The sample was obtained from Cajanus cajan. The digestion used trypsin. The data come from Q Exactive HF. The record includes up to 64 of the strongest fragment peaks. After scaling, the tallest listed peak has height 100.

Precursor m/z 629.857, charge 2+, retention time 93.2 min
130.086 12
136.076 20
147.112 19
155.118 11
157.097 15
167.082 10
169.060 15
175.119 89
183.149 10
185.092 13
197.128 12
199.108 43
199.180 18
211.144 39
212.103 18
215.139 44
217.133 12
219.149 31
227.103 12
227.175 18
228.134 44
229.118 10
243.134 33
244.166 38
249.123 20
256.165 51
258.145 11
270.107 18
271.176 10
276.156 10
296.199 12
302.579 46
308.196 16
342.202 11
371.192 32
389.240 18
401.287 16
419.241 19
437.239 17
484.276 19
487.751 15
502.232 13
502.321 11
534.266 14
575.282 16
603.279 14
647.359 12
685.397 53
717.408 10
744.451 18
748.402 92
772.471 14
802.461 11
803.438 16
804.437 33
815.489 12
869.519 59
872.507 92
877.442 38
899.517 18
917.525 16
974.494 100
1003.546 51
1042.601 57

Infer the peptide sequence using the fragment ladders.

For precursor m/z 629.857 and charge 2+: neutral mass 1257.699 Da.

The y-ion series, read from the C-terminus, with a start of 19.018 (water plus a proton):
y1 147.112: +128.094 = K
y2 276.156: +129.044 = E
y3 389.240: +113.084 = L/I
y4 502.321: +113.081 = L/I
y6 744.451: +242.130 = a gap consistent with E + L/I, or K + N
y7 815.489: +71.038 = A
y8 872.507: +57.018 = G
y9 1003.546: +131.039 = M
How far from the last y ion to MH+? 255.16 = a gap consistent with R + V

Here is the b series, read from the N-terminus and starting from a proton (1.007):
b(n) 157.097: +156.090 = a gap consistent with R, or G + V
b(n) 256.165: +99.068 = V

Sequence with mass gaps: (156.090 Da)VMGA(242.130 Da)LLEK. Any L could be I.

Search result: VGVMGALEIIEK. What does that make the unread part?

Gap 156.090 -> VG (156.090)
Gap 242.130 -> LE (242.127)
The peptide's calculated mass is 1257.700 Da.

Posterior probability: 99%
Explained peaks: 130.086: y(1)-NH3 | 147.112: y(1) | 157.097: b(2) | 256.165: b(3) | 258.145: y(2)-H2O | 276.156: y(2) | 389.240: y(3) | 502.321: y(4) | 744.451: y(6) | 815.489: y(7) | 872.507: y(8) | 1003.546: y(9)